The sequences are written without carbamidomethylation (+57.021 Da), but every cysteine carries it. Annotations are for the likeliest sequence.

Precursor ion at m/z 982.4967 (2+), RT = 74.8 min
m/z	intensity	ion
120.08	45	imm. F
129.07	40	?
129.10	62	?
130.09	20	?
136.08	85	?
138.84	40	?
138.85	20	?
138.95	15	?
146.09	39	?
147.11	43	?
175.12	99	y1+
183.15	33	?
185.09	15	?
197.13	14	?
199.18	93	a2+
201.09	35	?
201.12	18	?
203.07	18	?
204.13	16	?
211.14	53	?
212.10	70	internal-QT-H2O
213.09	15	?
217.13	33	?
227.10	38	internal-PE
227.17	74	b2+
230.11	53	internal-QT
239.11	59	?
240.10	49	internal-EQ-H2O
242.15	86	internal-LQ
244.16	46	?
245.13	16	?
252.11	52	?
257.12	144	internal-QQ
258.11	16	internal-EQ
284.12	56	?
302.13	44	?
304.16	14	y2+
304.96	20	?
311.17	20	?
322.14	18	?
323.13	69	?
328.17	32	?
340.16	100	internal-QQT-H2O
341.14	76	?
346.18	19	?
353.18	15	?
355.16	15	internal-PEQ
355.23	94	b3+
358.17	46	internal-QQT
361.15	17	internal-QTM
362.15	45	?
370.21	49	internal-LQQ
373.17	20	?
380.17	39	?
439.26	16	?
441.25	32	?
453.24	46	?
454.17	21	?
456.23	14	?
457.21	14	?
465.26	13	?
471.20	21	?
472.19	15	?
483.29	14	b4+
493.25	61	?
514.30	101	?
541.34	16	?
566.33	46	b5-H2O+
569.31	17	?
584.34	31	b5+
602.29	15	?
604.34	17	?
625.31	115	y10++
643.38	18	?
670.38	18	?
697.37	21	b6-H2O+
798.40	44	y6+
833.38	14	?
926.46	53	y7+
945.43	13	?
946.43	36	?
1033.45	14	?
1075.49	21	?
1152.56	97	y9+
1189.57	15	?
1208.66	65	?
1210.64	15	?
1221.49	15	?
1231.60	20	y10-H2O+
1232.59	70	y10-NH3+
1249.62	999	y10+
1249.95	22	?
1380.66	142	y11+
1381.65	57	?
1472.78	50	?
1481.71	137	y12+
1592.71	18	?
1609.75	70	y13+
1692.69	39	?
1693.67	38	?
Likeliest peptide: ILQQTMPPEQSFFLER
Est. probability: 99%
Alternatives: -
Theoretical neutral mass: 1962.9873 Da; Mass error: -4.3 ppm; Share of listed intensity explained: 58%; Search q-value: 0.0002; Source protein: Mitochondrial genome maintenance exonuclease 1 (Mgme1, Q9CXC3); Observed mass: 1962.979 Da; Residues the ladder does not order: P8-E9, S11-L14

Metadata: Derived from Mus musculus. Experimental condition: material: male germ cells; fraction: fraction 3. The peptides come from proteins digested with trypsin. The peptide ions were fragmented by HCD; the mass spectrometer was Q Exactive HF.